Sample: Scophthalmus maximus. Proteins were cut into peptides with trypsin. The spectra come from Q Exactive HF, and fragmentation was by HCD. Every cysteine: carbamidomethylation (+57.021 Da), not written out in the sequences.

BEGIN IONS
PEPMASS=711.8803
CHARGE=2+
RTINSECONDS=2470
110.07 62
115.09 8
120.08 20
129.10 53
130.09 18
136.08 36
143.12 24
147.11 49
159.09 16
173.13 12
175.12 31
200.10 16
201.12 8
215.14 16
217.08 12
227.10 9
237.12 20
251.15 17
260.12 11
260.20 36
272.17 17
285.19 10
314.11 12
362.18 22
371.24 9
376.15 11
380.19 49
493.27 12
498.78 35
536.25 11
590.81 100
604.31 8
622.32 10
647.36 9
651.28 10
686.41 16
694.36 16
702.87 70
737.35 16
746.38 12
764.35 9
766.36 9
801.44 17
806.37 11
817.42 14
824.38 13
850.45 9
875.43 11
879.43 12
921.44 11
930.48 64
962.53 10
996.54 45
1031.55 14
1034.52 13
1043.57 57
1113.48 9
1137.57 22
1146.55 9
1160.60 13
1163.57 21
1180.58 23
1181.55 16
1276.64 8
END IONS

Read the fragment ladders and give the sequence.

Neutral mass 1421.746 Da (precursor m/z 711.8803, 2+).

Reading the y ions from the C-terminus, with water plus a proton (19.018) as the start:
y1 147.11: +128.09 = K
y2 260.20: +113.09 = L/I
y(n) 686.41: +426.21 = a gap (residues unknown)
y(n) 801.44: +115.03 = D
y(n) 930.48: +129.04 = E
y(n) 1043.57: +113.09 = L/I
From the last y ion up to MH+: 379.18 = a gap (residues unknown)

We read the b series from the N-terminus, starting from a proton (1.007):
b(n) 380.19: +379.18 = a gap (residues unknown)
b(n) 493.27: +113.08 = L/I
b(n) 622.32: +129.05 = E
b(n) 737.35: +115.03 = D
b(n) 824.38: +87.03 = S
b(n) 921.44: +97.06 = P
b(n) 1034.52: +113.08 = L/I
b(n) 1163.57: +129.05 = E
b(n) 1276.64: +113.07 = L/I
From: last b ion; to: whole peptide (MH+ - H2O); difference: 128.10 = K

Partial sequence: (379.18 Da)LEDSPLELK. L = Leu or Ile.

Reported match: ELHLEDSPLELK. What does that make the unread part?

ELH accounts for the 379.18 gap (calc. 379.186).
Whole peptide: calculated 1421.740 Da, measured 1421.746.

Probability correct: 0.99
Fragment ions: 590.81: y10 2+; 702.87: precursor-H2O 2+; 930.48: y8; 110.07: imm. H; 1043.57: y9; 129.10: y1-H2O; 147.11: y1; 380.19: b3; 260.20: y2; 362.18: b3-H2O; 1163.57: b10; 130.09: y1-NH3; 801.44: y7; 251.15: int. LH; 686.41: y6; 215.14: a2; 737.35: b6; 824.38: b7; 1034.52: b9; 493.27: b4; 806.37: b7-H2O; 921.44: b8; 622.32: b5; 647.36: y11 2+; 604.31: b5-H2O; 1276.64: b11